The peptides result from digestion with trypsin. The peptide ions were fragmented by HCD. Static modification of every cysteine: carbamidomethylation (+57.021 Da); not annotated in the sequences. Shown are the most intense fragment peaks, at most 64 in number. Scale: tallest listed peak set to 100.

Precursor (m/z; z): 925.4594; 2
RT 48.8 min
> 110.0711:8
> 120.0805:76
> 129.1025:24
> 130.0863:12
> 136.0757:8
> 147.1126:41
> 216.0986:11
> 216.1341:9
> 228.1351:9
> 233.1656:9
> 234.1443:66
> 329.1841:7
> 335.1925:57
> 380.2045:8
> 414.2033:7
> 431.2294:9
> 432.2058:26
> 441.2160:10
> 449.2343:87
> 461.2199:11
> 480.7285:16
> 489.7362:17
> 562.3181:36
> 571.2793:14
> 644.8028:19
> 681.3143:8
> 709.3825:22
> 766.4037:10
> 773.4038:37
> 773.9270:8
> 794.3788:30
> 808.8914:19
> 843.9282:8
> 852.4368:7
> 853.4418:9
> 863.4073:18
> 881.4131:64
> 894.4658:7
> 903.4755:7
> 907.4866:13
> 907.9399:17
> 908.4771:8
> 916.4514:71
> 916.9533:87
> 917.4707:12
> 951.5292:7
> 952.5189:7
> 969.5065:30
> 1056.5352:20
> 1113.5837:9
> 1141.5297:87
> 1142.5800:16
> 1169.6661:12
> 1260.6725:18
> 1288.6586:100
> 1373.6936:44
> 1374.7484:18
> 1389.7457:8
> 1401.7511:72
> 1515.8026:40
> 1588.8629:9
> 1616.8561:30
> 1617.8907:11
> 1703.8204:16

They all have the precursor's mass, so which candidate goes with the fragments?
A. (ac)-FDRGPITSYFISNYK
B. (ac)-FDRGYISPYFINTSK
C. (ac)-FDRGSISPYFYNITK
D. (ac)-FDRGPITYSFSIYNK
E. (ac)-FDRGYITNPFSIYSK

Candidate B.

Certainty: secure
Peak annotations: 1141.53 b9, 916.95 parent-NH3(2+), 449.23 y4, 120.08 imm(F), 916.45 parent-H2O(2+), 234.14 y2, 881.41 b7, 335.19 y3, 147.11 y1, 773.40 y13(2+), 562.32 y5, 969.51 y8, 794.38 b6, 432.21 y4-NH3, 129.10 y1-H2O, 709.38 y6, 1056.54 y9, 808.89 b13(2+), 644.80 b10(2+), 863.41 b7-H2O, 489.74 b8(2+), 1703.82 b14, 480.73 b8-H2O(2+), 130.09 y1-NH3, 216.10 internal NT, 461.22 b3, 441.22 b7(2+), 431.23 y4-H2O, 228.14 internal IN, 216.13 y2-H2O, 136.08 imm(Y), 329.18 internal INT